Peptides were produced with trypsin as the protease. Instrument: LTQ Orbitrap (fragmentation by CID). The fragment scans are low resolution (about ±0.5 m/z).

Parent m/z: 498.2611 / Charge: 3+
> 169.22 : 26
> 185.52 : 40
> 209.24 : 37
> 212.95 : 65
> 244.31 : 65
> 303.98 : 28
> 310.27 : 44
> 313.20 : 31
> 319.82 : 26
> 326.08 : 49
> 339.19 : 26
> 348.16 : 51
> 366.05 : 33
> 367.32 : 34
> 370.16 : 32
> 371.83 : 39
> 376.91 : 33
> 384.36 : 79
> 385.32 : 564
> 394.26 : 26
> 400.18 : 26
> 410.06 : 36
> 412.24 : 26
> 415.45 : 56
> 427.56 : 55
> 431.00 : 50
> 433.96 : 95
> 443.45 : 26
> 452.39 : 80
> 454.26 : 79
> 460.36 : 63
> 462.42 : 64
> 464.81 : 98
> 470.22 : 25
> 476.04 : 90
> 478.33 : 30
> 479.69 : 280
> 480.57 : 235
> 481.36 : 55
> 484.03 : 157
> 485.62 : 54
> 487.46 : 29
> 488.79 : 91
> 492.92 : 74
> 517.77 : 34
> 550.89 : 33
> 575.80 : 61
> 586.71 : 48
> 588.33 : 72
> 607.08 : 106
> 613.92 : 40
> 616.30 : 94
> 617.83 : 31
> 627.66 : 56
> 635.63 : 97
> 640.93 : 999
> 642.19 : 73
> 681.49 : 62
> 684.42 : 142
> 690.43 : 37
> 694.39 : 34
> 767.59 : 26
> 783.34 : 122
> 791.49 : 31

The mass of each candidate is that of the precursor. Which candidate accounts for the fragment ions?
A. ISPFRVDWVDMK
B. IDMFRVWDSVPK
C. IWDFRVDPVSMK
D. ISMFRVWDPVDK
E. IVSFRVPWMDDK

Final answer: E, IVSFRVPWMDDK.

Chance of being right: 0.98
Fragment assignments:
b10 2+: 616.30
y10 2+: 640.93
b6-H2O: 684.42
y5: 694.39
y6: 791.49